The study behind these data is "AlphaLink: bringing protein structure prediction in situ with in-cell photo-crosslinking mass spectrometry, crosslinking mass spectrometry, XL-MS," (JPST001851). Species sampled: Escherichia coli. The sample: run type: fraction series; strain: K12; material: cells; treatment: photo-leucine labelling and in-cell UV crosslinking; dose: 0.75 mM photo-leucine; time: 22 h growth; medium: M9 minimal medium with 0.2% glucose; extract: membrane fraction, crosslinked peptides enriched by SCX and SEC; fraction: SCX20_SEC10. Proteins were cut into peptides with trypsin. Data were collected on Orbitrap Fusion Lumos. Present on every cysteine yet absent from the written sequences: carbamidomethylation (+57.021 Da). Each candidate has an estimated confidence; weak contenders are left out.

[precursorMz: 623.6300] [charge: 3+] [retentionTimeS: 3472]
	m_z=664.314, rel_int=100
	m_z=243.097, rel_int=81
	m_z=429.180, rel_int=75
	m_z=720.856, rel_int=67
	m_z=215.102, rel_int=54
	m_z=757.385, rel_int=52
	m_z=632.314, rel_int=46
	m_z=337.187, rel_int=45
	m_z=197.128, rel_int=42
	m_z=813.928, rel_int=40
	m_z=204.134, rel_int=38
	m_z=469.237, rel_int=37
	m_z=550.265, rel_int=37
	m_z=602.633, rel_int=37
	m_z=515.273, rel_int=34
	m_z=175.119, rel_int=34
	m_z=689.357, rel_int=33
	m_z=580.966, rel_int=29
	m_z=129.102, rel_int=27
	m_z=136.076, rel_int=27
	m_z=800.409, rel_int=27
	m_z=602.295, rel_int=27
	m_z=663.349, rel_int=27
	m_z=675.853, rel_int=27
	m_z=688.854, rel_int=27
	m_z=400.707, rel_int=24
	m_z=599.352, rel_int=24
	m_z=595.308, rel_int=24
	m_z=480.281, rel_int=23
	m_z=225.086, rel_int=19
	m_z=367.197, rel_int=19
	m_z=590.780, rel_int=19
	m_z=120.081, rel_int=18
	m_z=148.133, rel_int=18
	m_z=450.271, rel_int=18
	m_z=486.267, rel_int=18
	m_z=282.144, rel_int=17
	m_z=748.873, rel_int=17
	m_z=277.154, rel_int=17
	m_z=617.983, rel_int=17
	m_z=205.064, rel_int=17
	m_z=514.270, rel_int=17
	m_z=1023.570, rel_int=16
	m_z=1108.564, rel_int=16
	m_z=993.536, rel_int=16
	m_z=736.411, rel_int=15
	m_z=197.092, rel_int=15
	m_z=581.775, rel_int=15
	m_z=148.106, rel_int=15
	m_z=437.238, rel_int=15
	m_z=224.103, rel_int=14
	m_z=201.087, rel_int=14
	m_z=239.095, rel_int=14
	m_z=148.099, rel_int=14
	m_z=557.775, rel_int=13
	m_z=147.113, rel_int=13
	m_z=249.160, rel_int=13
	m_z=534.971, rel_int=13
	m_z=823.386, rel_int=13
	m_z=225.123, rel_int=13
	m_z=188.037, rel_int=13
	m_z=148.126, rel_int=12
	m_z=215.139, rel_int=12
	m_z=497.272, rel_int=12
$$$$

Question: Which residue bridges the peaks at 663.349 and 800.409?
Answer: The spacing of 137.060 matches histidine (H), whose residue mass is 137.059.

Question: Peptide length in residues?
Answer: It contains 15 residues.

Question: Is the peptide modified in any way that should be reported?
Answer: Modified: yes (cyclisation to pyroglutamate on the N-terminus, oxidation on M4 and oxidation on M13).

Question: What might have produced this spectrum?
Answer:
1) [Gln->pyro-Glu]-QIGM[Oxidation]IFQDHHLLM[Oxidation]DR | 99%

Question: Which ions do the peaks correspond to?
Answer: 120.081 [imm F]; 175.119 [y1]; 197.128 [a2]; 225.123 [b2]; 282.144 [b3]; 400.707 [y6++]; 429.180 [b4]; 437.238 [y7-CH4SO++]; 469.237 [y7++]; 486.267 [y4-CH4SO]; 550.265 [y4]; 581.775 [y9-H2O++]; 590.780 [y9++]; 599.352 [y5-CH4SO]; 602.295 [p-CH4SO+++]; 602.633 [p-CH4SO+++ iso1]; 632.314 [y10-CH4SO++]; 663.349 [y5]; 664.314 [y10++]; 688.854 [y11-CH4SO++]; 689.357 [y11-CH4SO++ iso1]; 720.856 [y11++]; 736.411 [y6-CH4SO]; 800.409 [y6]

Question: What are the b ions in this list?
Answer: b2, b3 and b4.